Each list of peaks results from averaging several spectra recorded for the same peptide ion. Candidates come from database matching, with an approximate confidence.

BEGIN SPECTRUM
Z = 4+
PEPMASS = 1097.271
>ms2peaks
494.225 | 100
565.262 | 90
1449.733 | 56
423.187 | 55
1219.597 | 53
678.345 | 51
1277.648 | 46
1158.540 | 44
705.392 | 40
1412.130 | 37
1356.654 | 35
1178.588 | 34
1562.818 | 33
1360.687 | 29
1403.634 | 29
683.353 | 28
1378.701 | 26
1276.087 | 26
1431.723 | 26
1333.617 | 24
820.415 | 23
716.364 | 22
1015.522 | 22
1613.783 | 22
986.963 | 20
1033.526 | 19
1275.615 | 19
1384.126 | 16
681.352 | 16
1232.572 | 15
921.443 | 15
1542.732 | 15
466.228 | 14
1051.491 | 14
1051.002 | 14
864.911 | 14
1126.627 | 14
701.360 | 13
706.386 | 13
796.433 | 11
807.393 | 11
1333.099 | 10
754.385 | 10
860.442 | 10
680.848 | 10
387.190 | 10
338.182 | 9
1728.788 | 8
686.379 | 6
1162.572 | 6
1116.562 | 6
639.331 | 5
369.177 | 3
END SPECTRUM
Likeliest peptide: Q[Gln->pyro-Glu]VDPAALTVHYVTALGTDSFSQQ[Deamidated]MLDAWHGENVDTSLTQR (confidence 55%) / Q[Gln->pyro-Glu]VDPAALTVHYVTALGTDSFSQ[Deamidated]QMLDAWHGENVDTSLTQR (confidence 45%)
Source protein: 2-dehydro-3-deoxygluconokinase (kdgK, P37647)
Location: 40-79
Protein's organism: Escherichia coli
Identified fragments, taking the likeliest candidate: 705.392 -> y6, 820.415 -> y7, 1033.526 -> y9, 1162.572 -> y10, 1219.597 -> y11, 1356.654 -> y12, 1542.732 -> y13, 1613.783 -> y14, 807.393 -> y14²⁺, 1728.788 -> y15, 864.911 -> y15²⁺, 921.443 -> y16²⁺, 986.963 -> y17²⁺, 1051.491 -> y18²⁺, 1232.572 -> y21²⁺, 1276.087 -> y22²⁺, 1333.617 -> y23²⁺, 1384.126 -> y24²⁺, 423.187 -> b4, 494.225 -> b5, 565.262 -> b6, 678.345 -> b7, 1015.522 -> b10, 1178.588 -> b11, 1277.648 -> b12, 639.331 -> b12²⁺, 1378.701 -> b13, 1449.733 -> b14, 1562.818 -> b15, 1403.634 -> y25-H2O²⁺, 860.442 -> b9-H2O, 1360.687 -> b13-H2O, 680.848 -> b13-H2O²⁺, 681.352 -> b13-NH3²⁺, 1431.723 -> b14-H2O, 716.364 -> b14-H2O²⁺, 466.228 -> a5, 338.182 -> internal TVH, 387.190 -> internal LGTD, 706.386 -> y6 iso1

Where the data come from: Sample from Escherichia coli. Fragmentation technique: HCD.